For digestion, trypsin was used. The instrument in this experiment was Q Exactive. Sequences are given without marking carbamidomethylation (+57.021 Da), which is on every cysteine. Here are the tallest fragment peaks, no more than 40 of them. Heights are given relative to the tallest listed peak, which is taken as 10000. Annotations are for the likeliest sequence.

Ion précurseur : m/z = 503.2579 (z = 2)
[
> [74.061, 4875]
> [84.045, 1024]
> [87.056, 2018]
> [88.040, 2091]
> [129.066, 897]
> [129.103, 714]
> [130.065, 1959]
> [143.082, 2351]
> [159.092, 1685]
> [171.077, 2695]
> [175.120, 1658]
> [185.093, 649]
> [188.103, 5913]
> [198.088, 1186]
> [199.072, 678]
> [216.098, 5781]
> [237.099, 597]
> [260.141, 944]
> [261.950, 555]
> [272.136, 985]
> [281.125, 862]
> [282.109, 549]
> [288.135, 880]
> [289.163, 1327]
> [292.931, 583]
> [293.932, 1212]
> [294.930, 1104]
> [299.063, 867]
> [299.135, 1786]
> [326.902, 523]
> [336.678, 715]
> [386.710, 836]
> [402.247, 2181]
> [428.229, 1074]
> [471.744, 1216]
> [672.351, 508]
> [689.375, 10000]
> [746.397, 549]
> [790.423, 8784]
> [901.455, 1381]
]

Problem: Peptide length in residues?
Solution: It has 8 residues.

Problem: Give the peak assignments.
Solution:
175.120 y1
289.163 y2
402.247 y3
689.375 y5
790.423 y6
216.098 b2
272.136 y2-NH3
672.351 y5-NH3
336.678 y5-NH3^2
386.710 y6-H2O^2
198.088 b2-H2O
199.072 b2-NH3
299.135 b3-H2O
87.056 a1
188.103 a2
260.141 int(TW-CO)
288.135 int(TW)
74.061 imm(T)
159.092 imm(W)

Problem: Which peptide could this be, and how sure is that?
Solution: NTTWTINR [99%]

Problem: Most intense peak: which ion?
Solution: m/z 689.375 is identified as y5, representing the last 5 residues (WTINR), charge 1+.

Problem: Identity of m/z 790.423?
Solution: The ion y6 accounts for m/z 790.423: the last 6 residues (TWTINR), charge 1+.